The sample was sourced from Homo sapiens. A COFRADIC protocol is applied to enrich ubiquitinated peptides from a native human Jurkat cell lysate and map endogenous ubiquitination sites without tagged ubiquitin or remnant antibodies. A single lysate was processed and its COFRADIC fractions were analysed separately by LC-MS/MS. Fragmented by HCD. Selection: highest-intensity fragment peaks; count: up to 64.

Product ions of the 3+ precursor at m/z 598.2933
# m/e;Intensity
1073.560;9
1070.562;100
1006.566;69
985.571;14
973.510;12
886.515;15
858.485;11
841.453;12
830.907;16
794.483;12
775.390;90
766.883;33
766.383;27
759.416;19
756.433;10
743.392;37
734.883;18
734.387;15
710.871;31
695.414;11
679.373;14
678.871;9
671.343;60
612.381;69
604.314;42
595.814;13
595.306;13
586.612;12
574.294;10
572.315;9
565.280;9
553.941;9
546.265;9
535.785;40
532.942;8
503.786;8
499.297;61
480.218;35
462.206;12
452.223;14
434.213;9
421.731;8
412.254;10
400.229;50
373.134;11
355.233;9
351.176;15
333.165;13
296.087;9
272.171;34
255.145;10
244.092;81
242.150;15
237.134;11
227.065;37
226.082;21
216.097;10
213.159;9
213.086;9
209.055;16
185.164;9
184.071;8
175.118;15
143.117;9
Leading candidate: DQENVHPDVM(ox)LVQPR
Estimated probability: 99%
PTMs: oxidation on M10; Formula: C75H121N23O26S; Theoretical neutral mass: 1791.8574 Da; Bond coverage: 12 of 14; Measured neutral mass: 1791.858 Da
Annotated peaks:
y1	175.118
y2	272.171
y3	400.229
y4	499.297
y5	612.381
y6	759.416
y7	858.485
y8	973.510
y9	1070.562
y9++	535.785
y10++	604.314
y12++	710.871
y13++	775.390
b2	244.092
b3	373.134
y2-NH3	255.145
y6-CH4SO	695.414
y7-CH4SO	794.483
y7-NH3	841.453
y9-CH4SO	1006.566
y9-CH4SO++	503.786
y10-CH4SO++	572.315
y10-H2O++	595.306
y12-CH4SO++	678.871
y13-CH4SO++	743.392
y13-H2O++	766.383
y13-NH3++	766.883
y14-NH3++	830.907
b2-H2O	226.082
b2-NH3	227.065
a2	216.097
LV-CO internal	185.164
PD internal	213.086
LV internal	213.159
VH internal	237.134
NVH internal	351.176
ENVH internal	480.218
PDVM(ox)LV internal	671.343
y12-CH4SO++ 13C	679.373